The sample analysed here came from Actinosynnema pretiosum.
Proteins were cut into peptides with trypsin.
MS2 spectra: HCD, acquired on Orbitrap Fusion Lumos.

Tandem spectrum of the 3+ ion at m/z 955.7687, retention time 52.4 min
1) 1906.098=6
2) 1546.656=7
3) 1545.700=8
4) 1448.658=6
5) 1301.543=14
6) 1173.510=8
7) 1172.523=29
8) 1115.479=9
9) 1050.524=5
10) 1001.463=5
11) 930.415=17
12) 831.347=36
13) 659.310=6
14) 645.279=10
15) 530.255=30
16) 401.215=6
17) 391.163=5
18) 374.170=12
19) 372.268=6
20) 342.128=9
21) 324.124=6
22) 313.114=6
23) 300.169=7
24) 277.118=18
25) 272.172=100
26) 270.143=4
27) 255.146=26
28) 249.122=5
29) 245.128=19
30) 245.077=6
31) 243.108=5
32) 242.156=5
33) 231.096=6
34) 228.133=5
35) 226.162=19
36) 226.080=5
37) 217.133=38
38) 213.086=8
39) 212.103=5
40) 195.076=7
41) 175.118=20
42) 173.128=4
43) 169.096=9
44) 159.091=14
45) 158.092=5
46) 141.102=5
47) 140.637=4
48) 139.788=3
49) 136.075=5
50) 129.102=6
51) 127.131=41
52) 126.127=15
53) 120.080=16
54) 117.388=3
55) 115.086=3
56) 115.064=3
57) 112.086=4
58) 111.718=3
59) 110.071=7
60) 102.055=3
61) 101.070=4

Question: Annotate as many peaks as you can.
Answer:
| m/z | ion |
|---|---|
| 175.12 | y1 |
| 272.17 | y2 |
| 401.22 | y3 |
| 645.28 | y5 |
| 831.35 | y7 |
| 930.42 | y8 |
| 1001.46 | y9 |
| 1115.48 | y11 |
| 1172.52 | y12 |
| 1301.54 | y13 |
| 1448.66 | y14 |
| 1545.70 | y15 |
| 300.17 | b2 |
| 530.26 | b4 |
| 659.31 | b5 |
| 158.09 | y1-NH3 |
| 255.15 | y2-NH3 |
| 141.10 | int(AP-CO) |
| 169.10 | int(AP) |
| 213.09 | int(ET-H2O) |
| 217.13 | int(PF-CO) |
| 228.13 | int(GAV) |
| 231.10 | int(ET) |
| 243.11 | int(GGGA) |
| 245.08 | int(ED) |
| 245.13 | int(PF) |
| 249.12 | int(EF-CO) |
| 277.12 | int(EF) |
| 374.17 | int(PFE) |
| 391.16 | int(FEN) |
| 102.06 | immonium E |
| 112.09 | immonium R-NH3 |
| 120.08 | immonium F |
| 159.09 | immonium W |

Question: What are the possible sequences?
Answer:
1) WIETEFENSIAPFEGGGAVGEDEEPR (prob. 0.99)

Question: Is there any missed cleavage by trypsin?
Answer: Count: 0.

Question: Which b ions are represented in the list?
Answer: b2, b4 and b5.